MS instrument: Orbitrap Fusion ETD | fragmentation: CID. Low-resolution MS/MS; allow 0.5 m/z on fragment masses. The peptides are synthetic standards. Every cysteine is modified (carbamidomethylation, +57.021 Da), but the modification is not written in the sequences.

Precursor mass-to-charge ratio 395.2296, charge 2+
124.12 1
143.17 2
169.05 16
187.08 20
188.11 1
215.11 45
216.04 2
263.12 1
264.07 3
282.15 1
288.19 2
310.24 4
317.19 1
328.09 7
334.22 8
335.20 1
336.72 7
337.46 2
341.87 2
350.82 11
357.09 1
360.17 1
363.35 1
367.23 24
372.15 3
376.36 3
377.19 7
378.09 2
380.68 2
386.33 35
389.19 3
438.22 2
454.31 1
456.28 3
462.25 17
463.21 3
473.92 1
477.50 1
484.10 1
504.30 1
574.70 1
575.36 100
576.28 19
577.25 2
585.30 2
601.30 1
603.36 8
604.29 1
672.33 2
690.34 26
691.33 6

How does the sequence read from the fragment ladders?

The precursor ion at m/z 395.2296 carries charge 2+, so its neutral mass is 788.445 Da.

y series, C-terminal residue first, counted from water plus a proton (19.018):
y 334.22: +315.20 = tentatively E + W, order unknown
y 462.25: +128.03 = K/Q
y 575.36: +113.11 = L/I
y 690.34: +114.98 = D
MH+ - last y ion: 99.11 = V

Reading from the N-terminal end, the b series starts at a proton (1.007):
b2 215.11: +214.10 = tentatively D + V, or L/I + T, order unknown
b3 328.09: +112.98 = L/I
b4 456.28: +128.19 = K/Q
b5 603.36: +147.08 = F
Beyond the last b ion, up to the whole peptide (MH+, less water): 168.08 = tentatively A + P, order unknown

From these steps alone: VDL(K/Q)F[168.08 Da]. I and L are not distinguished.

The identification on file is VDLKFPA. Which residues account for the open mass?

PA weighs 168.090, for the gap of 168.08.
The peptide's calculated mass is 788.443 Da.

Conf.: very strong, 99%
Marked peaks:
169.05	y2-H2O
187.08	y2 or a2
215.11	b2
310.24	b3-H2O
328.09	b3
334.22	y3
336.72	y6-H2O 2+
350.82	b6 2+
386.33	precursor-H2O 2+
456.28	b4
462.25	y4
463.21	y4 isotope
575.36	y5
576.28	y5 isotope
603.36	b5
604.29	b5 isotope
690.34	y6
691.33	y6 isotope